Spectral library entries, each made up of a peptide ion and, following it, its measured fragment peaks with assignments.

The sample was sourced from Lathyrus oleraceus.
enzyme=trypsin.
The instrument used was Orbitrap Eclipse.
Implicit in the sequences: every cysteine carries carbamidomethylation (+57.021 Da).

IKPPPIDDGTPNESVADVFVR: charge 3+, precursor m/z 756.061
120.080 8 imm(F)
129.101 61
136.075 13
175.118 14 y1
181.520 6
212.102 17 internal PN
242.185 18 b2
288.202 8
341.145 18 internal PNE
405.248 6 internal PPPI
410.166 7
421.256 12 y3
520.323 28 y4
607.811 8 y11-H2O++
616.816 33 y11++
635.344 33 y5
648.865 12
706.387 100 y6
749.372 7
765.380 8
775.363 22
793.372 26
804.419 9
805.451 49 y7
892.488 67 y8
921.459 7
949.464 16
964.475 24 y18++
1003.519 7 y9-H2O
1003.994 10 y19-H2O++
1004.482 18 y19-NH3++
1012.999 39 y19++
1016.540 9 b10-H2O
1021.530 32 y9
1034.550 34 b10
1133.516 12
1135.574 18 y10
1202.533 10
1220.542 8
1232.624 27 y11
P(correct): 0.99

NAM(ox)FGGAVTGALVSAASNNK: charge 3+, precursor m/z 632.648
129.101 5 y1-H2O
158.091 5 a2
159.075 4 internal TG
185.164 5
230.113 7 internal TGA
261.155 9 y2
333.123 14 b3
375.199 9 y3
382.673 5
424.192 20
452.702 44
461.708 5
462.230 24 y4
480.193 5 b4
497.227 16
515.259 4 y5-H2O
533.268 29 y5
604.305 33 y6
648.247 8 b7-NH3
665.271 21 b7
673.328 6 y7-H2O
674.312 6 y7-NH3
691.337 100 y7
718.351 7
747.316 5 b8-NH3
764.340 14 b8
773.384 5 y8-NH3
790.405 57 y8
831.436 5
832.437 6
903.488 18 y9
904.411 5
922.409 16 b10
929.447 6 b11-CH4SO
975.435 7 b11-H2O
976.423 9 b11-NH3
993.445 40 b11
1031.547 10 y11
1106.529 11 b12
1132.597 8 y12
P(correct): 0.99

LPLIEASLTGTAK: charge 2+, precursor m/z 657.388
120.081 9
129.102 8 y1-H2O
136.075 11
147.113 7 y1
183.149 66 a2
199.181 9 internal LI-CO
211.144 65 b2
218.150 6 y2
227.176 4 internal LI
244.166 3
319.198 3 y3
324.229 51 b3
331.199 3
376.220 12 y4
409.318 12 a4
437.313 8 b4
453.271 13 internal PLIE
460.241 3 y5-NH3
477.268 18 y5
524.309 6 internal PLIEA
566.354 4 b5
590.351 8 y6
591.843 3 y12-H2O++
600.846 66 y12++
642.303 3
644.302 3
648.381 4 precursor-H2O++
677.383 27 y7
685.355 5
747.366 5
748.420 51 y8
832.423 4
859.451 14 y9-H2O
877.462 100 y9
972.534 7 y10-H2O
990.546 93 y10
995.483 3
1085.621 5 y11-H2O
1103.630 50 y11
1200.680 9 y12
P(correct): 0.99

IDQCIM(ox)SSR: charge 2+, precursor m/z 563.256
84.044 15 imm(Q-NH3)
86.096 54 imm(L/I)
101.071 13 imm(Q)
120.080 15
129.101 34
143.117 10
158.091 14 y1-NH3
175.118 74 y1
183.113 12
201.123 29 a2
229.120 29 b2
244.093 13 internal DQ
262.150 16 y2
272.070 15
318.181 27
333.178 15
349.183 50 y3
357.173 14 b3
376.198 76
385.159 17
408.195 32
408.686 15
426.197 11
432.220 29 y4-CH4SO
440.195 73 y7-H2O++
449.199 11 y7++
489.197 23
496.219 67 y4
517.208 12 b4
531.263 12
545.305 53 y5-CH4SO
609.303 66 y5
705.335 69 y6-CH4SO
769.333 100 y6
816.367 14
833.392 44 y7-CH4SO
880.362 19 y7-NH3
897.391 51 y7
948.421 56 y8-CH4SO
1012.418 67 y8
P(correct): 0.99

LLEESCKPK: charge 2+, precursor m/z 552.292
84.081 6 imm(K-NH3)
86.096 39 imm(L/I)
129.102 18 y1-H2O
147.113 4 y1
175.119 2
199.180 88 a2
215.139 7 internal LE-CO
226.155 3 y2-H2O
227.176 27 b2
241.082 2 internal EE-H2O
243.134 7 internal LE
244.166 14 y2
248.070 6 internal SC
259.092 4 internal EE
271.123 2
289.133 11 internal CK
356.218 5 b3
359.103 3
372.177 2 internal LEE
372.261 6 y3
376.165 7 internal SCK
421.199 2
430.204 24 y7-H2O++
439.209 10 y7++
460.150 2
488.144 4
495.751 28 y8++
506.155 4 internal EESC
532.230 3
532.296 3 y4
534.263 2
535.235 3
543.286 4 precursor-H2O++
619.324 23 y5
634.250 4
730.354 5 y6-H2O
748.366 37 y6
859.397 15 y7-H2O
877.407 100 y7
990.491 17 y8
P(correct): 0.99

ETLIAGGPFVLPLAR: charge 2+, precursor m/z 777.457
134.700 3
189.957 3
195.075 8
199.180 7 internal LI-CO
213.087 14 b2-H2O
227.175 4 internal LI
231.097 7 b2
308.161 5
326.171 36 b3-H2O
344.182 17 b3
411.262 5
429.275 5
439.263 11
456.293 20 y4
456.783 4 y8++
457.268 5 b4
569.377 17 y5
668.447 5 y6
912.569 39 y8
969.589 24 y9
1026.612 90 y10
1097.647 100 y11
1190.578 5
1210.736 22 y12
P(correct): 0.99